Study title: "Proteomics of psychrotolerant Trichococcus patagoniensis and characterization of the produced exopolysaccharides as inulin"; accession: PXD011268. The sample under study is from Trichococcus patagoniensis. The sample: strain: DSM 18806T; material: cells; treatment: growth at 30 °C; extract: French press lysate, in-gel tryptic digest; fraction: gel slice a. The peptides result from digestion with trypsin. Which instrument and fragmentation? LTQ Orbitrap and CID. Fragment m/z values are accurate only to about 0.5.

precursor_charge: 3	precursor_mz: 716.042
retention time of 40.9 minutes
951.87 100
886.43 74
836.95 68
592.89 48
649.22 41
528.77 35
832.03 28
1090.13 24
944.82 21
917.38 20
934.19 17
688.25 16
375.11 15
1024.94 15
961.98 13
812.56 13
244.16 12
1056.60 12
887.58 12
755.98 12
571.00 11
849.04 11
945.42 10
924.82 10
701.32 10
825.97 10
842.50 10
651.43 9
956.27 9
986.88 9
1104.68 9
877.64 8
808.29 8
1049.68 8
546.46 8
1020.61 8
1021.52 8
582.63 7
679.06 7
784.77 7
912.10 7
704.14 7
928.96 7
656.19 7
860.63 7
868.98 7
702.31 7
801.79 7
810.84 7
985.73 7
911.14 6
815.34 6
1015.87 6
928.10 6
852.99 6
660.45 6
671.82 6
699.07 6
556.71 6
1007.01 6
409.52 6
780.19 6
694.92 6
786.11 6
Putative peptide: NEMVNNFIKPGLEDLAVSR
Estimated probability: 99%
Competing matches: none in contention
Mods: none
Theoretical neutral mass: 2145.0888 Da
Matched intensity: 47%
Bond coverage: 7 of 18
From protein: Methionine--tRNA ligase (metG, A0A2T5IPC9)
Neutral mass: 2145.104 Da
Order taken from the database: N1-E2, N5-F7, P10-S18
Marked peaks:
244.16  b2 or y2-H2O
375.11  b3
528.77  y10^2+
571.00  b5-NH3
592.89  y11^2+
649.22  y12^2+
836.95  y15^2+
849.04  b7 or b15-H2O^2+
886.43  y16^2+
951.87  y17^2+
986.88  b18^2+
1056.60  y10